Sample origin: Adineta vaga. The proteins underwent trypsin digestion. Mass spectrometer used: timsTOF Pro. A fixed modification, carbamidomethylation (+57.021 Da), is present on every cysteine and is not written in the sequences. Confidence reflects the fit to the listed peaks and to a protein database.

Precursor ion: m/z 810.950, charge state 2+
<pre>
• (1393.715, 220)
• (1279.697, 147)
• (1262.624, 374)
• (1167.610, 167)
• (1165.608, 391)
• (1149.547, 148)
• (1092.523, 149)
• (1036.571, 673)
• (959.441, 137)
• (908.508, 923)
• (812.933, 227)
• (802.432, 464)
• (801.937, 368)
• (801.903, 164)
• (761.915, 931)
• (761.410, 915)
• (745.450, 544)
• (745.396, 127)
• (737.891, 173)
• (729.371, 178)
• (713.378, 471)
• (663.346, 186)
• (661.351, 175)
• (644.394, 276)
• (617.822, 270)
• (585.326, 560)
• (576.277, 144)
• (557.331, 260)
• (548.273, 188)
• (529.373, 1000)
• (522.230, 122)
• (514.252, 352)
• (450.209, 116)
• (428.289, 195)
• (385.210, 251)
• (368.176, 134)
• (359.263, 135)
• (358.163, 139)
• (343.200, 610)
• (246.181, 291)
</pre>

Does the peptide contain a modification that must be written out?
No reportable modification.

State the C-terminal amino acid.
Lysine, i.e. K.

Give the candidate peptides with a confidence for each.
* VKDLEQYTDGLLVK | 0.99

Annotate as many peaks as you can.
246.181	y2
359.263	y3
529.373	y5
644.394	y6
745.450	y7
908.508	y8
1036.571	y9
1165.608	y10
1393.715	y12
761.410	y13++
343.200	b3
585.326	b5
713.378	b6
1092.523	b9
1149.547	b10
1262.624	b11
737.891	b13++
729.371	b13-NH3++
557.331	a5
801.937	prec-H2O++
802.432	prec-NH3++
358.163	int(DLE)
761.915	y13++ isotope

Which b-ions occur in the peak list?
b3, b5, b6, b9, b10, b11 and b13.

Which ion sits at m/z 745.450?
The peak at m/z 745.450 is assigned to y7, which represents the last 7 residues (TDGLLVK), charge 1+.